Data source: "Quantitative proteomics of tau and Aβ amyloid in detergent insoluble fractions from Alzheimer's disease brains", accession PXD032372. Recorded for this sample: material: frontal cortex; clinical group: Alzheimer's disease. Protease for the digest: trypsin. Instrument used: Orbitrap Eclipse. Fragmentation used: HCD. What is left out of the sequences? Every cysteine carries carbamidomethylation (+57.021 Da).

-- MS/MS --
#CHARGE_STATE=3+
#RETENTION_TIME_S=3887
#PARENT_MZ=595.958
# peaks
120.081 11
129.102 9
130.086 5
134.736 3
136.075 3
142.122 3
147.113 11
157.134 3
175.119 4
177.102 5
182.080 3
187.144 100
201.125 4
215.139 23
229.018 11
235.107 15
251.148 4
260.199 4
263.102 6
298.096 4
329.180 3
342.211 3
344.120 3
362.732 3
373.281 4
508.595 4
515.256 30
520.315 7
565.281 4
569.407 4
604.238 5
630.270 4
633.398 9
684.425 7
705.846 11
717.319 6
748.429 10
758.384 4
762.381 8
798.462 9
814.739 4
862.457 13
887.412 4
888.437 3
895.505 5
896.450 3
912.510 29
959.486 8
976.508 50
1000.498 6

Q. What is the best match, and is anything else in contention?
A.
1. DFICHLLEKDPNER (0.99)

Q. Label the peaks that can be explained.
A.
  120.08 immonium F
  175.12 y1
  235.11 a2
  263.10 b2
  508.60 y12^3+
  515.26 y4
  705.85 y11^2+
  758.38 y6
  762.38 y12^2+
  887.41 y7
  1000.50 y8
Likely also present: TLNNDIM(ox)LIK/2 at m/z 595.82, with y1 147.11, b2 215.14, y2 260.20, b3 329.18, y3 373.28, y4 520.32, y5 633.40, y6 748.43, y8 976.51